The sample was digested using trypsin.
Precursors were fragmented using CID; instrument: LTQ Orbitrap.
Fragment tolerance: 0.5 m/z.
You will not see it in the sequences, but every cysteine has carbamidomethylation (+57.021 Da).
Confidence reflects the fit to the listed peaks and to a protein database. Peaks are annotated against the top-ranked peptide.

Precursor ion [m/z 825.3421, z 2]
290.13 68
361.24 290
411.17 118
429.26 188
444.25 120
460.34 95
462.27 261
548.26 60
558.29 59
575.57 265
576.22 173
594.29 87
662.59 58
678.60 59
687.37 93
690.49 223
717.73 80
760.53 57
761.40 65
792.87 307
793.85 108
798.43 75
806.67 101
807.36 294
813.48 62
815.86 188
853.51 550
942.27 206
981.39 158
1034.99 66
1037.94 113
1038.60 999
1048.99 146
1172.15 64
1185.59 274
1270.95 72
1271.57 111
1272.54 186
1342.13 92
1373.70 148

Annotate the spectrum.
y2+ +DR	290.13
y3+ +A	361.24
y4+ +V	460.34
y5+ +D	575.57
y6+ +D	690.49
y7+ +Y	853.51
y8+ +Q	981.39
y9+ +G	1038.60
y10+ +F	1185.59
y12+ +TS	1373.70
y12++	687.37
y5-NH3+	558.29
y12-H2O++	678.60
b5-H2O+	594.29
b8-H2O+	942.27
b11-H2O+	1271.57
y11+ or b11-NH3+	1272.54

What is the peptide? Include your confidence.
- EM[Oxidation]TSFGQYDDVADR | 0.99

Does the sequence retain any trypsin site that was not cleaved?
None.

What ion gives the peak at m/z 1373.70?
The peak at m/z 1373.70 is y12+: the last 12 residues (TSFGQYDDVADR), charge 1+.

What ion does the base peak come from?
The peak at m/z 1038.60 comes from y9+, that is, the last 9 residues (GQYDDVADR), charge 1+.

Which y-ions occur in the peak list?
y2, y3, y4, y5, y6, y7, y8, y9, y10 and y12.